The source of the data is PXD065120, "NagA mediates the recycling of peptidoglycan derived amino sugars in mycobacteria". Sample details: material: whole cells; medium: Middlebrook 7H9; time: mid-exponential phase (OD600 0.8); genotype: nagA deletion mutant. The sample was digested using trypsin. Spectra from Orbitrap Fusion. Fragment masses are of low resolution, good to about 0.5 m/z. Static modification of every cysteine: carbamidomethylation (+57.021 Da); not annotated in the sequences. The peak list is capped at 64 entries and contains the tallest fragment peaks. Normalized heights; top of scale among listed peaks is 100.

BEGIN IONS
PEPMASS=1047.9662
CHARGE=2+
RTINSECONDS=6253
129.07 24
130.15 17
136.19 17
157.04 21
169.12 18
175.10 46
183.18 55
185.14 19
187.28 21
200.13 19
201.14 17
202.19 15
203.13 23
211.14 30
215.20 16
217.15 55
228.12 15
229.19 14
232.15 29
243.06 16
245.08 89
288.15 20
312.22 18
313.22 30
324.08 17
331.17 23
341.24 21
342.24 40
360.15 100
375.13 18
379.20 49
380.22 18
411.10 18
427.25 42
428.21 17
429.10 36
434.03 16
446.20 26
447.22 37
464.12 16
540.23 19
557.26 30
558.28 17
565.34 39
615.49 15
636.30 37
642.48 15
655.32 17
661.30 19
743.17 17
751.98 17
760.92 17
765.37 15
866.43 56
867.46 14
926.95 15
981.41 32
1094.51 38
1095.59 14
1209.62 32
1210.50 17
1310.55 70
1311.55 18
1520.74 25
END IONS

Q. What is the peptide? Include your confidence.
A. DEDSQPITDLDTEAWFGR - confident, 99%

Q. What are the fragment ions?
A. 360.15 (b3+), 245.08 (b2+), 1310.55 (y11+), 866.43 (y7+), 217.15 (a2+), 379.20 (y3+), 175.10 (y1+), 565.34 (y4+), 1094.51 (y9+), 636.30 (y5+), 447.22 (b4+), 429.10 (b4-H2O+), 1209.62 (y10+), 981.41 (y8+), 557.26 (b5-H2O+), 232.15 (y2+), 1520.74 (y13+), 157.04 (y1-H2O+), 1311.55 (y11+ iso1), 1210.50 (y10+ iso1), 760.92 (y13++), 751.98 (y13-H2O++), 215.20 (y2-NH3+), 765.37 (y6+), 867.46 (y7+ iso1), 1095.59 (y9+ iso1)